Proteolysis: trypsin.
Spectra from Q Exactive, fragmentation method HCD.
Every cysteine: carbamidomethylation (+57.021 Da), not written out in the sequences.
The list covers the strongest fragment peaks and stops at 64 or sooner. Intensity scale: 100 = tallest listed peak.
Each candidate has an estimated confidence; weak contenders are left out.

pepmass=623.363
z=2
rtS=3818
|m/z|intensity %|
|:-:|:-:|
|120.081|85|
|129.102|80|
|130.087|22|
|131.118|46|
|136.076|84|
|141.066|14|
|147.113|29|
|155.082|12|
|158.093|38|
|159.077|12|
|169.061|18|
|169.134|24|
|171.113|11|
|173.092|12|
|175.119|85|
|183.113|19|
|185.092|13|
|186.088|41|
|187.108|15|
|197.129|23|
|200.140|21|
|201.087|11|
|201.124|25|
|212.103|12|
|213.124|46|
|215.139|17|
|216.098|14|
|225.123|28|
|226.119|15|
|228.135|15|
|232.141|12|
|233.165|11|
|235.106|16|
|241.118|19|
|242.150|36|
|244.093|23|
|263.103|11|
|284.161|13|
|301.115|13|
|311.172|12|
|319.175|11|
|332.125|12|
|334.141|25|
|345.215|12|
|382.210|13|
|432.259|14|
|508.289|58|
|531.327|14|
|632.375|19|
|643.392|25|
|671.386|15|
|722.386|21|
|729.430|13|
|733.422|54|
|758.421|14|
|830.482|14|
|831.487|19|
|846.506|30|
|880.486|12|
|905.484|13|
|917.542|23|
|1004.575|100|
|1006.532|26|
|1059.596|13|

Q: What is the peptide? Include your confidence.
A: IQSAITTVLSGR
Estimated confidence: firm

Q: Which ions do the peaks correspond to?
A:
m/z 158.093: y1-NH3
m/z 175.119: y1
m/z 225.123: b2-NH3
m/z 232.141: y2
m/z 242.150: b2
m/z 311.172: b3-H2O
m/z 319.175: y3
m/z 382.210: b4-H2O
m/z 432.259: y4
m/z 531.327: y5
m/z 632.375: y6
m/z 733.422: y7
m/z 846.506: y8
m/z 917.542: y9
m/z 1004.575: y10

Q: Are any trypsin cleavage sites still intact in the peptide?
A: Zero missed sites.

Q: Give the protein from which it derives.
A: ABC transporter, ATP-binding/permease protein (TDE_2781, Q73IZ6), residues 536 to 547.